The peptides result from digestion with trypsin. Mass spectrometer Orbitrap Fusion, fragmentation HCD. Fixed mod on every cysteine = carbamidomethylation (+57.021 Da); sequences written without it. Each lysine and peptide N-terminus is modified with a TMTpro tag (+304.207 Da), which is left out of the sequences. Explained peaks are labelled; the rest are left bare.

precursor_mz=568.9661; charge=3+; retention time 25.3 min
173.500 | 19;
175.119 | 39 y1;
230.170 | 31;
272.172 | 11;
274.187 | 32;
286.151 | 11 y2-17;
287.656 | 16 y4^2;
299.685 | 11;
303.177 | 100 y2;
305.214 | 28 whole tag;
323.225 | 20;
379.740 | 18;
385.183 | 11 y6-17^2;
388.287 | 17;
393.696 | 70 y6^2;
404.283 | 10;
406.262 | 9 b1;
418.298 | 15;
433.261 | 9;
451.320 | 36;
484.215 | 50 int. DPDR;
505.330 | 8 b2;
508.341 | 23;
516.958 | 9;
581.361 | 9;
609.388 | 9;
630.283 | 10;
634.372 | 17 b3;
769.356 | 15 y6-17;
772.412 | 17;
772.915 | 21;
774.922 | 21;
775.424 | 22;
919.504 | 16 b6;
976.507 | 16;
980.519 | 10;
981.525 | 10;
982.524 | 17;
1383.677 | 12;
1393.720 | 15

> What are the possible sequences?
{"TVELGDPDRDQR": 0.99}

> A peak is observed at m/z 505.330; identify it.
The peak at m/z 505.330 is b2: the first 2 residues (TV), charge 1+.

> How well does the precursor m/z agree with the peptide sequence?
We calculate m/z 568.9660, so the error is +0.1 ppm.

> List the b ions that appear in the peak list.
b1, b2, b3 and b6.